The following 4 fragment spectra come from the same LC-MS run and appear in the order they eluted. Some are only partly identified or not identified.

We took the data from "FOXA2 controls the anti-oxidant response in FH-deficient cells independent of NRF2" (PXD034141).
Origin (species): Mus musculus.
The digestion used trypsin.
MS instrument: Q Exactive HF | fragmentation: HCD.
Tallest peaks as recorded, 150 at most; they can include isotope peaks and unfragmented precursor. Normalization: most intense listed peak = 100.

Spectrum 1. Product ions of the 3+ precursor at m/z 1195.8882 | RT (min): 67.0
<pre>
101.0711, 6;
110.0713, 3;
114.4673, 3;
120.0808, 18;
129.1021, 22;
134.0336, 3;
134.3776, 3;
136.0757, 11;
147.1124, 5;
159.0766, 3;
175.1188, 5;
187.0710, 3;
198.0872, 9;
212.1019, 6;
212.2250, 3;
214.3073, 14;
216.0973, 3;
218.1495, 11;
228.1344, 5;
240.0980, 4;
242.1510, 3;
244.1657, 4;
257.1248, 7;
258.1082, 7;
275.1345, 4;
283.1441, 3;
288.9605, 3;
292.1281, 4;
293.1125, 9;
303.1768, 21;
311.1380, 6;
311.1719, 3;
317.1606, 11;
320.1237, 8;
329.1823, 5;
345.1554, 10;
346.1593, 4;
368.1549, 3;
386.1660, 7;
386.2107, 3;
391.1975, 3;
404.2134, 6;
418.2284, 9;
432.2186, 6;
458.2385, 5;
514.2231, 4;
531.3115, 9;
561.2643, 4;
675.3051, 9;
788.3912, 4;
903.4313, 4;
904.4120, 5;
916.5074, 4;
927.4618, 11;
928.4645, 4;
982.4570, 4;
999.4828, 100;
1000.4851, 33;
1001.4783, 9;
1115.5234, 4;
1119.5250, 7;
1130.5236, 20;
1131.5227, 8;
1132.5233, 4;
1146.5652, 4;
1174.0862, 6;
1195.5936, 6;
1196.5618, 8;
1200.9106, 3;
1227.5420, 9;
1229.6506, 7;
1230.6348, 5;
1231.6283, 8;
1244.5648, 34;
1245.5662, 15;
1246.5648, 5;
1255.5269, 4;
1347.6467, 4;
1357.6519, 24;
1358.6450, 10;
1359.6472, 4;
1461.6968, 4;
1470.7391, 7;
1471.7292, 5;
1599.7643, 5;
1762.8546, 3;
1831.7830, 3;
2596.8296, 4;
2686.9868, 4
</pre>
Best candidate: ADAQQN(deam)KFNKDQQ(deam)SAFYEILNMPNLNEEQR
Confidence: 20%
Also possible: ADAQQN(deam)KFNKDQ(deam)QSAFYEILNMPNLNEEQR - 15%; ADAQQNKFN(deam)KDQQ(deam)SAFYEILNMPNLNEEQR - 15%; ADAQQNKFN(deam)KDQ(deam)QSAFYEILNMPNLNEEQR - 15%; something unlisted - 35%
Positional isomers that this scan does not fully resolve.
Neutral mass: 3584.643 Da
Annotated peaks for the leading candidate:
y1: 175.1188
y2: 303.1768
y3: 432.2186
y4: 561.2643
y5: 675.3051
y6: 788.3912
y8: 999.4828
y9: 1130.5236
y10: 1244.5648
y11: 1357.6519
y12: 1470.7391
y13: 1599.7643
y14: 1762.8546
b2: 187.0710
b3: 258.1082
b4: 386.1660
b5: 514.2231
b8: 904.4120
y8-NH3: 982.4570
y10-NH3: 1227.5420
b3-H2O: 240.0980
b4-H2O: 368.1549
a2: 159.0766
int PN: 212.1019
int LN: 228.1344
int QQ: 257.1248
int FY-CO: 283.1441
int YE: 293.1125
int FY: 311.1380
int N(deam)KF: 391.1975
immonium Q: 101.0711
immonium F: 120.0808
immonium Y: 136.0757
y8+i: 1000.4851
y9+i: 1131.5227
y9+2i: 1132.5233
y10+i: 1245.5662
y10+2i: 1246.5648
y11+i: 1358.6450
y11+2i: 1359.6472

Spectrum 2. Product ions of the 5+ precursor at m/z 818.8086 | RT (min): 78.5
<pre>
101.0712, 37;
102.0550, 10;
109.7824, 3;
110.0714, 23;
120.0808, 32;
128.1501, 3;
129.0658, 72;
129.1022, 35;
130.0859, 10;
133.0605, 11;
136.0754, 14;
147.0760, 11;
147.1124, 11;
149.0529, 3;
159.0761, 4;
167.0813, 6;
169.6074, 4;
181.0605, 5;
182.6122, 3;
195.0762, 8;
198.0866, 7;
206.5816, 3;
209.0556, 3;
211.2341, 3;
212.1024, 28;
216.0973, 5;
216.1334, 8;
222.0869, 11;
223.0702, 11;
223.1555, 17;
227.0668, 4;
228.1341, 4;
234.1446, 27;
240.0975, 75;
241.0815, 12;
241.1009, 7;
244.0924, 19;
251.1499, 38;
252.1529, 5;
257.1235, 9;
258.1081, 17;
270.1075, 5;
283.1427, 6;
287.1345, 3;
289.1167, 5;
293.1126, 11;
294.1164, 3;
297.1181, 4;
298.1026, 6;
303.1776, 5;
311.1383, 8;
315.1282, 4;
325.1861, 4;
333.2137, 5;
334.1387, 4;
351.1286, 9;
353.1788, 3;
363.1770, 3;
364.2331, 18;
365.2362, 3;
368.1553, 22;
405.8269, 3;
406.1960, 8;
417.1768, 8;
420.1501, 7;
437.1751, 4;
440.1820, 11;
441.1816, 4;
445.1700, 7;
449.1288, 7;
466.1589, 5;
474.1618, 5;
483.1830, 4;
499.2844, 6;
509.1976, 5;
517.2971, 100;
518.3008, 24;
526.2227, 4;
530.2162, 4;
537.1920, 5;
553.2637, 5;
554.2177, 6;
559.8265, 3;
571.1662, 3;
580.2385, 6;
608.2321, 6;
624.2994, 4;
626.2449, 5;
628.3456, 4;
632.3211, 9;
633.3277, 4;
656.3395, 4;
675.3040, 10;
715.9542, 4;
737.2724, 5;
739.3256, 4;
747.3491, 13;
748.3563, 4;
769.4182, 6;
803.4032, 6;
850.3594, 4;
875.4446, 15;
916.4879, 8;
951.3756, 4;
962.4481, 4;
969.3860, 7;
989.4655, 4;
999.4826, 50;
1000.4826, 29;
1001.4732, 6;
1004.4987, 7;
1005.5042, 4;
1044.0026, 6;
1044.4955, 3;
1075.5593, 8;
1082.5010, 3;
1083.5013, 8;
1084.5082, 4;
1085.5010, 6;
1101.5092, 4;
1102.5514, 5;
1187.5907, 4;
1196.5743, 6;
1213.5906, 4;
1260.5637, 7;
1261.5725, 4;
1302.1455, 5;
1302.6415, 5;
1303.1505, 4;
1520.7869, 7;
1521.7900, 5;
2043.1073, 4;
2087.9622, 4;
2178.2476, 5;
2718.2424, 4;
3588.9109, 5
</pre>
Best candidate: EQQN(deam)AFYEILHLPNLTEEQRN(deam)GFIQSLKDDPSVSK
Confidence: 55%
Also possible: EQQN(deam)AFYEILHLPN(deam)LTEEQRNGFIQSLKDDPSVSK - 10%; EQQNAFYEILHLPN(deam)LTEEQRNGFIQSLKDDPSVSK selected as M+1 - 10%; something unlisted - 25%
Neutral mass: 4089.007 Da
Annotated peaks for the leading candidate:
y1: 147.1124
y2: 234.1446
y3: 333.2137
y5: 517.2971
y6: 632.3211
y7: 747.3491
y8: 875.4446
y10: 1075.5593
y14: 1520.7869
y23²⁺: 1302.1455
b2: 258.1081
y1-H2O: 129.1022
y1-NH3: 130.0859
y2-H2O: 216.1334
y5-H2O: 499.2844
y21-H2O²⁺: 1187.5907
b2-H2O: 240.0975
b2-NH3: 241.0815
b3-H2O: 368.1553
b4-H2O: 483.1830
b5-H2O: 554.2177
a1: 102.0550
int QN(deam)A: 315.1282
int LPN: 325.1861
int N(deam)AF: 334.1387
int ILH: 364.2331
int YEI: 406.1960
int FYE: 440.1820
int FYEI: 553.2637
immonium Q: 101.0712
immonium H: 110.0714
immonium F: 120.0808
immonium Y: 136.0754
b2-H2O+i: 241.1009
int ILH+i: 365.2362
int FYE+i: 441.1816
y5+i: 518.3008
y6+i: 633.3277
y7+i: 748.3563
y23²⁺+i: 1302.6415
y23²⁺+2i: 1303.1505
y14+i: 1521.7900

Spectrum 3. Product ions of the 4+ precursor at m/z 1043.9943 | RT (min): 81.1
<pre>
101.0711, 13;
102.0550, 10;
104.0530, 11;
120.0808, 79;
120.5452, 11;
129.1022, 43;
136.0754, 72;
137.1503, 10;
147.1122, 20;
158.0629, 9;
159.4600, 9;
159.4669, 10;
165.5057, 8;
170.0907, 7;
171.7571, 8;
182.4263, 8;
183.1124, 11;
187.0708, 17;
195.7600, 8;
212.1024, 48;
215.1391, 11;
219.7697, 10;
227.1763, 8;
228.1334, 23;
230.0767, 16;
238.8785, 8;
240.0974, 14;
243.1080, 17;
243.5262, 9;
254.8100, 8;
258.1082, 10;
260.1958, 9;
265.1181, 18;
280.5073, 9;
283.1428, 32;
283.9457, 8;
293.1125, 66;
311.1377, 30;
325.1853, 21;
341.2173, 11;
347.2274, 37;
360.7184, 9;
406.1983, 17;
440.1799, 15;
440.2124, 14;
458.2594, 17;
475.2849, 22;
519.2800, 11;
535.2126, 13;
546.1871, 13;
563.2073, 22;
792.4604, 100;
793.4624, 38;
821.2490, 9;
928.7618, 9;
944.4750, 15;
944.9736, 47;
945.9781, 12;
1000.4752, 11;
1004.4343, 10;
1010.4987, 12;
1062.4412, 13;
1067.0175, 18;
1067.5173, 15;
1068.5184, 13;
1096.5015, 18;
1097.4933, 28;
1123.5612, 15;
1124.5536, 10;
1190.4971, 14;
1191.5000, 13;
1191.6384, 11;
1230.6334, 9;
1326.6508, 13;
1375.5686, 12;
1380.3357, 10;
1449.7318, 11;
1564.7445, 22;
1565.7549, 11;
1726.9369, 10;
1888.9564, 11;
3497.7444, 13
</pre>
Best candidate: ADN(deam)NFNKEQQNAFYEILNMPNLNEEQRN(deam)GFIQSLK
Confidence: 50%
Also possible: ADNN(deam)FNKEQQNAFYEILNMPNLNEEQRN(deam)GFIQSLK - 30%; something unlisted - 20%
Positional isomers that this scan does not fully resolve.
Neutral mass: 4171.948 Da
Annotated peaks for the leading candidate:
y1: 147.1122
y2: 260.1958
y3: 347.2274
y4: 475.2849
y7: 792.4604
y10: 1191.6384
y12: 1449.7318
y16²⁺: 944.4750
y18²⁺: 1067.0175
y19²⁺: 1123.5612
b2: 187.0708
b5: 563.2073
b9: 1062.4412
b10: 1190.4971
b12: 1375.5686
y1-H2O: 129.1022
y4-NH3: 458.2594
a5: 535.2126
int PNL: 325.1853
int ILN: 341.2173
int YEI: 406.1983
int FYE: 440.1799
int YEIL: 519.2800
immonium Q: 101.0711
immonium E: 102.0550
immonium M: 104.0530
immonium F: 120.0808
immonium Y: 136.0754
y7+i: 793.4624
y18²⁺+i: 1067.5173
b10+i: 1191.5000

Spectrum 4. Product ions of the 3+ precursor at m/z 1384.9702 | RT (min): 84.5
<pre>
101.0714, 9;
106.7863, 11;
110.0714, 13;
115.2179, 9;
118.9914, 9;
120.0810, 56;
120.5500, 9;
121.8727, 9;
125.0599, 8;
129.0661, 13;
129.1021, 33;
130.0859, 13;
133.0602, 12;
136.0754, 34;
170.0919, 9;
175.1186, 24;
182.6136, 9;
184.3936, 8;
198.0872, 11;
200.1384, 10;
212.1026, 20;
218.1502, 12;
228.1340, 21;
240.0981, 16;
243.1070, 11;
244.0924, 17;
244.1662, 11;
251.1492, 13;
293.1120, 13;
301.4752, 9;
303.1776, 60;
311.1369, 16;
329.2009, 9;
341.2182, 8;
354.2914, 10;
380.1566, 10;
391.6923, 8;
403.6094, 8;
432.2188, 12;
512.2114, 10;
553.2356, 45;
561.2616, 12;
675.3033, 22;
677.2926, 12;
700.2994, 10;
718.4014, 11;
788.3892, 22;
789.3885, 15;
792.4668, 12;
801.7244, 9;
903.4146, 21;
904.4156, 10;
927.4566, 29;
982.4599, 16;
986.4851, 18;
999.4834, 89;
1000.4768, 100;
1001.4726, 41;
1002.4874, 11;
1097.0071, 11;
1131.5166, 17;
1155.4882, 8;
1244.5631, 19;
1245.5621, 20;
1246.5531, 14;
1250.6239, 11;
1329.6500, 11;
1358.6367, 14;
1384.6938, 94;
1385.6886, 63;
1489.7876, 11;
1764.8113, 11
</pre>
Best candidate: LNESQAPKADNNFNKEQQN(deam)AFYEILNMPN(deam)LNEEQR
Confidence: 15%
Also possible: LNESQAPKADNNFN(deam)KEQQNAFYEILNMPN(deam)LNEEQR - 15%; LNESQAPKADN(deam)NFNKEQQNAFYEILNMPN(deam)LNEEQR - 10%; LNESQAPKADNNFNKEQQNAFYEILNMPN(deam)LNEEQR selected as M+1 - 10%; something unlisted - 50%
Neutral mass: 4151.889 Da
Annotated peaks for the leading candidate:
y1: 175.1186
y2: 303.1776
y3: 432.2188
y4: 561.2616
y5: 675.3033
y6: 788.3892
y7: 903.4146
y8: 1000.4768
y9: 1131.5166
y10: 1245.5621
y11: 1358.6367
b2: 228.1340
y8-H2O: 982.4599
a2: 200.1384
int ILN: 341.2182
immonium Q: 101.0714
immonium F: 120.0810
immonium Y: 136.0754
y6+i: 789.3885
y7+i: 904.4156
y8+i: 1001.4726